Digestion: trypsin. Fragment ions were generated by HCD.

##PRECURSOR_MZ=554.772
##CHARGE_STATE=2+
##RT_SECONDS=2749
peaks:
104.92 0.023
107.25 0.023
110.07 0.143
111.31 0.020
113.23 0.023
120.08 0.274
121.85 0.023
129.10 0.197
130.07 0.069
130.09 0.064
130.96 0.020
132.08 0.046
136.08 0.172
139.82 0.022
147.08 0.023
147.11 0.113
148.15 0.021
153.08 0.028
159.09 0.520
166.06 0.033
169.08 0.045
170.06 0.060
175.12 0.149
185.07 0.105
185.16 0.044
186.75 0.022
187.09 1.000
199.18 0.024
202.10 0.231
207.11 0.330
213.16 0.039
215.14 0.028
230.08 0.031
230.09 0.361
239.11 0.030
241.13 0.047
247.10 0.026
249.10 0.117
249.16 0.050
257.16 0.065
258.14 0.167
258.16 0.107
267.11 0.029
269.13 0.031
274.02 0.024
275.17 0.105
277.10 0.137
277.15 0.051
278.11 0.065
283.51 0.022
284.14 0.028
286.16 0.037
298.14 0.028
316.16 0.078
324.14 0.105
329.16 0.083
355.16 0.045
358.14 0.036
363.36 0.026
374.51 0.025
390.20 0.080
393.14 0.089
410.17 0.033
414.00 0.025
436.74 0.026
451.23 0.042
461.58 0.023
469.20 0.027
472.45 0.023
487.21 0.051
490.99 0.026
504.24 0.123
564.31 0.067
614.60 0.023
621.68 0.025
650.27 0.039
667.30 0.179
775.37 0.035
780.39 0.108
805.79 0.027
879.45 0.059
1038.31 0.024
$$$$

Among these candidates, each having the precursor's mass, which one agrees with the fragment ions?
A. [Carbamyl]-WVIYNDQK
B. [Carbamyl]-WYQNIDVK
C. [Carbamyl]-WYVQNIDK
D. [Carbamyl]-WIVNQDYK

The answer is A. b and y ion matches: 9 for A, 3 for B, 3 for C and 4 for D.

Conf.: 99%
Fragment ions: y1-H2O (129.10), y1-NH3 (130.09), imm Y (136.08), y1 (147.11), imm W (159.09), a1 (202.10), b1 (230.09), y2-H2O (257.16), y2-NH3 (258.14), y2 (275.17), b2 (329.16), int. NDQ (358.14), y3 (390.20), int. YND (393.14), y4-NH3 (487.21), y4 (504.24), y5-NH3 (650.27), y5 (667.30), y6 (780.39), y7 (879.45)